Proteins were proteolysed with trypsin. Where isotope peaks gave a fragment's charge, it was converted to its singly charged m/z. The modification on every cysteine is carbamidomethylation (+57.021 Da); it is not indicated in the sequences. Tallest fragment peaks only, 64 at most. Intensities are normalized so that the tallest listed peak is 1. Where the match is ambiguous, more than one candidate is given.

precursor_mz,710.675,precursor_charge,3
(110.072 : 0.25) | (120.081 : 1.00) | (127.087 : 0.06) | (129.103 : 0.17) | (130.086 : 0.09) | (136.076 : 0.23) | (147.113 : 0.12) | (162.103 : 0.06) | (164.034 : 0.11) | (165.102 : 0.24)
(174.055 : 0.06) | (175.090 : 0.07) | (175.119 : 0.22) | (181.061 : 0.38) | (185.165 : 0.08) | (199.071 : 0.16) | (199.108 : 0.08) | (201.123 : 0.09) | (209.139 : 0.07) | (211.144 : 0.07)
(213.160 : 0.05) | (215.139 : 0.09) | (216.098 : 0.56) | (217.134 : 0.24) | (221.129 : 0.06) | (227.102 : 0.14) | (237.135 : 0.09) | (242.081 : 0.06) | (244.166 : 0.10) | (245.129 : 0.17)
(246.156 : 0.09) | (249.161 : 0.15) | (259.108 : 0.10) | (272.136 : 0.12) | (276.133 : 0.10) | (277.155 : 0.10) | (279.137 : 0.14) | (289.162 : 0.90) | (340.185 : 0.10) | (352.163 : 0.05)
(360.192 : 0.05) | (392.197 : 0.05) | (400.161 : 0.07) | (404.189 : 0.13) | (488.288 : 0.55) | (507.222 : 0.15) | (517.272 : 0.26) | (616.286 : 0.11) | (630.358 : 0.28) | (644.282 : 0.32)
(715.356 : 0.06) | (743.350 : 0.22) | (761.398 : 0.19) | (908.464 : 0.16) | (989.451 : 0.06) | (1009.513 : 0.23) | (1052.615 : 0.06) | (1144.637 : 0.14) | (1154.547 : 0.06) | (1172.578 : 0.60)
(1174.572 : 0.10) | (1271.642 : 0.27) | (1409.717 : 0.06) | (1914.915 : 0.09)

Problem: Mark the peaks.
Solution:
imm(H) 110.072
imm(F) 120.081
imm(Y) 136.076
y1 175.119
b2-NH3 199.071
int. HV-CO 209.139
b2 216.098
int. PF-CO 217.134
int. HV 237.135
int. PF 245.129
y2-NH3 272.136
y2 289.162
int. DHV 352.163
int. PFF 392.197
int. FDH 400.161
y3 404.189
int. PFFD 507.222
y4 517.272
y5 630.358
int. PFFDH 644.282
int. PFFDHV 743.350
y6 761.398
y7 908.464
y8 1009.513
y9 1172.578
y10 1271.642
y15 1914.915

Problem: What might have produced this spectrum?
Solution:
* SQPFFDHVYTFMILDNR, confident